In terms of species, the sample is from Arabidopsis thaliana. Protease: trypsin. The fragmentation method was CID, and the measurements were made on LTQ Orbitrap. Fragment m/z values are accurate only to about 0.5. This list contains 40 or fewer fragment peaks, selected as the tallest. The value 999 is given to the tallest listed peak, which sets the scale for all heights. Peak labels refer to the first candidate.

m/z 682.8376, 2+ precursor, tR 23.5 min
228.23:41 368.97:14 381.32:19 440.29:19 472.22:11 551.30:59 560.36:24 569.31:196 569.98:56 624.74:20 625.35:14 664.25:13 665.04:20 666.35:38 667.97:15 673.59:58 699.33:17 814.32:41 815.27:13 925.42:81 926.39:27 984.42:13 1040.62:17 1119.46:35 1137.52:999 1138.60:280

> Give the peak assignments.
228.23 [b2] | 381.32 [y3] | 440.29 [b4] | 551.30 [y5] | 560.36 [y11-H2O++] | 569.31 [y11++] | 666.35 [y6] | 699.33 [b7] | 814.32 [b8] | 815.27 [b8 M+1] | 925.42 [y9] | 926.39 [y9 M+1] | 984.42 [b10] | 1119.46 [y11-H2O] | 1137.52 [y11] | 1138.60 [y11 M+1]

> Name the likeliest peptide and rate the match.
VKPDSGDDGISFK (0.99)

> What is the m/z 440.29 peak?
At m/z 440.29: b4, corresponding to the first 4 residues (VKPD), charge 1+.

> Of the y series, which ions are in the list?
y3, y5, y6, y9 and y11.

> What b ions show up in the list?
b2, b4, b7, b8 and b10.